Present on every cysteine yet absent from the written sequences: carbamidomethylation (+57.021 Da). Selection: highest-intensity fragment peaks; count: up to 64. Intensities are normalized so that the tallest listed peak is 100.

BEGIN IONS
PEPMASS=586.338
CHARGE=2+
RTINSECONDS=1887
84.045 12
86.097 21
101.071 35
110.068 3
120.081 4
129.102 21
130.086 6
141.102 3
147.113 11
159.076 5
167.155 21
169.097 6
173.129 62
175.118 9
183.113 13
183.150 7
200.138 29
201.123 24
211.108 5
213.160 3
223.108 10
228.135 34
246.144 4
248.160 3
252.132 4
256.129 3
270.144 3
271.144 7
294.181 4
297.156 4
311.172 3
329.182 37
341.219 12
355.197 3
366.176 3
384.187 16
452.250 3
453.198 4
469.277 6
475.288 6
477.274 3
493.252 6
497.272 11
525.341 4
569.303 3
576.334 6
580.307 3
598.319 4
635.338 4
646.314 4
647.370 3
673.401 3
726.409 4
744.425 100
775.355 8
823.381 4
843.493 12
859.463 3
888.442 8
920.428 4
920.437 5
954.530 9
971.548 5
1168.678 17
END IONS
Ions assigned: y1 +K (147.113), y2 +T (248.160), y4 +NI (475.288), y5 +T (576.334), y6 +A (647.370), y7 +P (744.425), y8 +V (843.493), y9 +Q (971.548), b2 +TV (201.123), b3 +Q (329.182), y1-H2O (129.102), y1-NH3 (130.086), y7-H2O (726.409), y9-NH3 (954.530), y9-H2O 2+ (477.274), b2-H2O (183.113), b3-H2O (311.172), a2 (173.129), int. PA-CO (141.102), int. PA (169.097), int. VQ-CO (200.138), int. VQ (228.135), int. PAT-H2O (252.132), int. PAT (270.144), int. PATN (384.187), int. PATNI (497.272), int. PATNIT (598.319), immonium Q-NH3 (84.045), immonium L/I (86.097), immonium Q (101.071)
Peptide matches:
1. TVQVPATNITK	0.99
Modified residues: none | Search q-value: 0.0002 | Neutral mass: 1170.661 Da | Stretches of unproven order: T1-V2, N8-I9

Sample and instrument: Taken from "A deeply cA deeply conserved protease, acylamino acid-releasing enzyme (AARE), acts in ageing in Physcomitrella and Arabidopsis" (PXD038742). The study examines the role of acylamino acid-releasing enzymes (AARE), proteases acting on oxidized proteins, in plant ageing in the moss Physcomitrella and in Arabidopsis. Proteomics here covers immunoprecipitations of Citrine-tagged PpAARE isoforms from Physcomitrella protonema to identify the tagged protein and its interaction partners, including other AARE isoforms. Sample details: organism: Physcomitrella patens. Proteolysis was carried out with trypsin. Source instrument: Q Exactive.